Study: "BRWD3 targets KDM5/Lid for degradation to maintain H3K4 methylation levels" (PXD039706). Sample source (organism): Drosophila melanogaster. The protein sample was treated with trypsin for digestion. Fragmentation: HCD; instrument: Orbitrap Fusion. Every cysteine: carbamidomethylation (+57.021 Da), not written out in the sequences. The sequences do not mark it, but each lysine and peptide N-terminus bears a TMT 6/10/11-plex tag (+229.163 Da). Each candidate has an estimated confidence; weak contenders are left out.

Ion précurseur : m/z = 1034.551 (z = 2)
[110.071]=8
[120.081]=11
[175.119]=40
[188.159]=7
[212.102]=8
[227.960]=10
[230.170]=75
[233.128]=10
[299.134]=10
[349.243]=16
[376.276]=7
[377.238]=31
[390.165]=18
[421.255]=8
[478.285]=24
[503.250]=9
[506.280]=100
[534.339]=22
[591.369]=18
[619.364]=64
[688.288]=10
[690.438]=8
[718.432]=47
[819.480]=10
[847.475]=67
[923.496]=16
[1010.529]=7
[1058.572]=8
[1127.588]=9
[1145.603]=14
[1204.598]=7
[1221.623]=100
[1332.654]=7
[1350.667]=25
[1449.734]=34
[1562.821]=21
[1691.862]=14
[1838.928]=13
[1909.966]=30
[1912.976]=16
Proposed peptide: FEIVEPNSPYEIFVR - 99%
Mods: only the fixed ones; Calculated monoisotopic mass: 2067.0880 Da; Matched intensity: 89%; Bonds covered: 10 of 14; From protein: RE37929p (nyo, Q8IGS2); Taxon: Drosophila melanogaster
Identified fragments: 506.280 (b2) | 1221.623 (y10) | 230.170 (cleaved tag) | 847.475 (b5) | 619.364 (b3) | 718.432 (b4) | 175.119 (y1) | 1449.734 (y12) | 377.238 (b1) | 1350.667 (y11) | 478.285 (a2) | 534.339 (y4) | 1562.821 (y13) | 390.165 (internal PYE) | 591.369 (a3) | 349.243 (a1) | 923.496 (y7) | 1691.862 (y14) | 1145.603 (b8) | 120.081 (imm F) | 688.288 (internal PNSPYE) | 819.480 (a5) | 299.134 (internal PNS) | 1127.588 (b8-18) | 503.250 (internal PYEI) | 1058.572 (b7) | 690.438 (a4) | 421.255 (y3) | 212.102 (internal PN) | 1204.598 (y10-17) | 1010.529 (y8) | 1332.654 (y11-18)